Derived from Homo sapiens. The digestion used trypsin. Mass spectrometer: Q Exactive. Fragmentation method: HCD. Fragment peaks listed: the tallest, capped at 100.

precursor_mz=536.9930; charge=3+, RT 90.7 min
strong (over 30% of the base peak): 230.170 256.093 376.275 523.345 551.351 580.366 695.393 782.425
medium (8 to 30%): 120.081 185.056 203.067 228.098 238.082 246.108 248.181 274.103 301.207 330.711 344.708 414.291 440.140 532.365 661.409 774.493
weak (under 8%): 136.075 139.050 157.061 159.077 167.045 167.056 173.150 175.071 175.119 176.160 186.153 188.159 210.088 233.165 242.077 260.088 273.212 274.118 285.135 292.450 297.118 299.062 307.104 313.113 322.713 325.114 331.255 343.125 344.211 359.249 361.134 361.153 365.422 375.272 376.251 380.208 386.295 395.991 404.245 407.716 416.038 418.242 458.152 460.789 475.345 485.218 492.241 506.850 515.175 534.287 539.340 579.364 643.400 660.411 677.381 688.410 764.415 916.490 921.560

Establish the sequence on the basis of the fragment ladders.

Charge 3+ and m/z 536.9930 put the neutral mass of the precursor at 1607.957 Da.

y ladder from the C-terminus, baseline water + proton = 19.018:
y1 376.275: +357.257 = K(+229.16)
y2 475.345: +99.070 = V
y3 532.365: +57.020 = G
y4 661.409: +129.044 = E
y5 774.493: +113.084 = L/I
y6 921.560: +147.067 = F
Mass difference, last y ion to MH+: 687.40 = an unread stretch

b ladder from the N-terminus, baseline proton = 1.007:
b1 301.207: +300.200 = A with the terminal +229.16
b2 414.291: +113.084 = L/I
b3 551.351: +137.060 = H
b4 688.410: +137.059 = H

This spectrum was matched to (tmt)-AIHHFIEGVK(tmt), which has a computed mass of 1607.955 Da. The masses do not tell L from I, so that choice is not read from the ladders.

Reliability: confident
Annotation: 120.081 = Imm-F; 230.170 = tag ion; 273.212 = a1; 301.207 = b1; 344.708 = b4++; 359.249 = y1-NH3; 376.275 = y1; 386.295 = a2; 414.291 = b2; 418.242 = b5++; 475.345 = y2; 532.365 = y3; 551.351 = b3; 643.400 = y4-H2O; 660.411 = a4; 661.409 = y4; 688.410 = b4; 774.493 = y5; 921.560 = y6